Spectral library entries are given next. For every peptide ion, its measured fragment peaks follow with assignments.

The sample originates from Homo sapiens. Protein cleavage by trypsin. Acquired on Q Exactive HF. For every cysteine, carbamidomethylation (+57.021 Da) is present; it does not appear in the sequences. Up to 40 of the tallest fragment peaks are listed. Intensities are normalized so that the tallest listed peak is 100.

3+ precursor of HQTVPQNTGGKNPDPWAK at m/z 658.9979
```text
147.112; 12 = y1+
155.093; 10
159.091; 4 = immonium W
173.129; 9
218.150; 19 = y2+
226.118; 5 = internal PQ
228.134; 9
230.114; 3 = internal QT
248.115; 5 = b2-H2O+
249.098; 16 = b2-NH3+
256.144; 4 = internal PW-CO
266.125; 38 = b2+
284.138; 14 = internal PW
340.161; 4 = internal PQN
355.175; 11 = internal PWA
367.173; 5 = b3+
422.215; 4
448.231; 20 = b4-H2O+
466.243; 35 = b4+
501.282; 100 = y4+
606.329; 28
632.306; 3
650.811; 10
683.348; 6
691.353; 5 = b6+
713.362; 18 = y6+
737.858; 22 = b14++
755.372; 30 = y14++
805.391; 5 = b7+
827.404; 13 = y7+
911.451; 4
1009.475; 23
1020.480; 4 = b10+
1069.529; 13
1070.553; 4
1088.504; 4
1108.536; 3
1170.591; 4 = y11+
1284.634; 4 = y12+
1509.758; 4 = y14+
```
ID confidence: confident